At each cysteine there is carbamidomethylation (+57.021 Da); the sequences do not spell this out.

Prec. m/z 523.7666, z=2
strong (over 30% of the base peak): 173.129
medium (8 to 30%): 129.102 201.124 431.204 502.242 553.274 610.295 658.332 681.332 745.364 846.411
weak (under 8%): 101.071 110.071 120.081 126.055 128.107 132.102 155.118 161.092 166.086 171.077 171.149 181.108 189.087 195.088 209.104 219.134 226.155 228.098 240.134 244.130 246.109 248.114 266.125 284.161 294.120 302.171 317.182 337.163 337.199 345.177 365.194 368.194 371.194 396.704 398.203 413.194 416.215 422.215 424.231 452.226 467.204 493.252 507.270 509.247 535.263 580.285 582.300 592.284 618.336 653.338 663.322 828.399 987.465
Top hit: TVTSGVAHGAF [firm, 99%]
Elemental formula: C46H71N13O15 | Bond coverage: 6 of 10 | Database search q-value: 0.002 | From protein: Propionyl-CoA carboxylase beta chain, mitochondrial (pccb-1, Q20676) | Residues: 247-257 | Organism: Caenorhabditis elegans | Precursor neutral mass: 1045.519 Da | Residues the ladder does not order: T1-V2, G5-V6, H8-A10
Annotation: 166.086 (y1); 431.204 (y4); 502.242 (y5); 658.332 (y7); 745.364 (y8); 846.411 (y9); 201.124 (b2); 302.171 (b3); 413.194 (y4-H2O); 828.399 (y9-H2O); 284.161 (b3-H2O); 371.194 (b4-H2O); 368.194 (b8-H2O++); 396.704 (b9-H2O++); 173.129 (a2); 161.092 (int(TS-CO)); 171.077 (int(TS-H2O)); 181.108 (int(AH-CO)); 189.087 (int(TS)); 195.088 (int(HG)); 209.104 (int(AH)); 228.098 (int(TSG-H2O)); 244.130 (int(SGV)); 246.109 (int(TSG)); 266.125 (int(AHG)); 337.163 (int(AHGA)); 345.177 (int(VTSG)); 365.194 (int(GVAH)); 110.071 (Imm-H); 120.081 (Imm-F)

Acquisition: Source organism: Caenorhabditis elegans. Sample conditions: strain: syp-4::ha(ie29); gfp::cosa-1(meIs8); genotype: HA-tagged SYP-4, GFP-tagged COSA-1; material: meiotic nuclei from germline; time: young adult (48 hours after L1); medium: peptone-enriched nematode growth medium with E. coli OP50; treatment: bait: anti-HA antibody (SYP-4::HA); extract: anti-HA immunoprecipitation, in-gel digestion. Digestion: chymotrypsin.